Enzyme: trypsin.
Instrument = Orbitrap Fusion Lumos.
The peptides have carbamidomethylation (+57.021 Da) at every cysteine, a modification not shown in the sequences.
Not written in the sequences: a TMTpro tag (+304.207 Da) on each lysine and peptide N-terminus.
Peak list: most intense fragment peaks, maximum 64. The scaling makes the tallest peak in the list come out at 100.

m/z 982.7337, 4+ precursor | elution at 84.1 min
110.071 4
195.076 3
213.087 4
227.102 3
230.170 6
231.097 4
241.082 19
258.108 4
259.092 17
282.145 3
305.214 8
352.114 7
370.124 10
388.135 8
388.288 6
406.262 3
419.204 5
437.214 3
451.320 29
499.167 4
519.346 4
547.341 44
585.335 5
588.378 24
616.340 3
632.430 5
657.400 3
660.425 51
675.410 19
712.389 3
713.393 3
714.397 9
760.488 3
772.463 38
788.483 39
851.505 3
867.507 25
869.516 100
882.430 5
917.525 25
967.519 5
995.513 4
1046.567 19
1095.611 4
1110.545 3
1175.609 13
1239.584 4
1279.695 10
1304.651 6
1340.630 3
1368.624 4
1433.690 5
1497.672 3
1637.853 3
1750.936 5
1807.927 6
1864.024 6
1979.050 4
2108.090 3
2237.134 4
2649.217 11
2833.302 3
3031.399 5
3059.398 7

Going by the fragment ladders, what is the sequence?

Precursor at m/z 982.7337 and 4+, hence neutral mass 3926.906 Da.

y ladder (C-terminus first), start = water + proton (19.018):
y1 451.320: +432.302 = K(+304.21)
y2 588.378: +137.058 = H
y3 675.410: +87.032 = S
y4 772.463: +97.053 = P
y5 869.516: +97.053 = P
y7 1095.611: +226.095 = tentatively E + P, order unknown
y9 1279.695: +184.084 = tentatively P + S, order unknown
y? 1637.853: +358.158 = an open gap
y? 1750.936: +113.083 = L/I
y? 1864.024: +113.088 = L/I
y? 1979.050: +115.026 = D
y? 2108.090: +129.040 = E
y? 2237.134: +129.044 = E
Intact peptide (MH+) less the final y ion: 1690.78 = an open gap

Starting from a proton (1.007), the b series reads from the N-terminus:
b2 547.341: +546.334 = tentatively E + L/I, after taking off the terminal +304.21, order unknown
b3 660.425: +113.084 = L/I
b4 788.483: +128.058 = Q
b5 917.525: +129.042 = E
b6 1046.567: +129.042 = E
b7 1175.609: +129.042 = E
b8 1304.651: +129.042 = E
b9 1433.690: +129.039 = E
b? 2649.217: +1215.527 = an open gap
b? 2833.302: +184.085 = tentatively P + S, order unknown
b? 3059.398: +226.096 = tentatively E + P, order unknown

From b 1433.690, y 2237.134 and the neutral mass: 258.10 = a gap consistent with E + E

Sequence with mass gaps: (546.334 Da)LQEEEEE(258.10 Da)EEDLL(358.158 Da)(184.085 Da)(226.096 Da)PPSHK. Each L may be isoleucine.

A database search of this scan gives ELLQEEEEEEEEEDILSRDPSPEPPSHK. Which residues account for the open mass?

[TMTpro]-EL weighs 546.334, for the gap of 546.334.
EE weighs 258.085, for the gap of 258.10.
SRD weighs 358.160, for the gap of 358.158.
PS weighs 184.085, for the gap of 184.085.
PE weighs 226.095, for the gap of 226.096.
Peptide mass: 3926.904 Da (calculated).

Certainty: high, 99%
Fragment assignments: 451.320 -> y1, 588.378 -> y2, 675.410 -> y3, 772.463 -> y4, 869.516 -> y5, 1095.611 -> y7, 1279.695 -> y9, 1637.853 -> y12, 1750.936 -> y13, 1864.024 -> y14, 1979.050 -> y15, 2108.090 -> y16, 2237.134 -> y17, 547.341 -> b2, 660.425 -> b3, 788.483 -> b4, 917.525 -> b5, 1046.567 -> b6, 1175.609 -> b7, 1304.651 -> b8, 1433.690 -> b9, 2649.217 -> b19, 2833.302 -> b21, 3059.398 -> b23, 657.400 -> y3-H2O, 851.505 -> y5-H2O, 1497.672 -> y23-NH3^2, 406.262 -> a1, 519.346 -> a2, 632.430 -> a3, 760.488 -> a4, 3031.399 -> a23, 213.087 -> int(DP), 227.102 -> int(PE), 231.097 -> int(EE-CO), 241.082 -> int(EE-H2O), 258.108 -> int(QE), 259.092 -> int(EE), 282.145 -> int(PSP), 370.124 -> int(EEE-H2O), 388.135 -> int(EEE), 419.204 -> int(PPSH), 110.071 -> Imm-H, 305.214 -> tag ion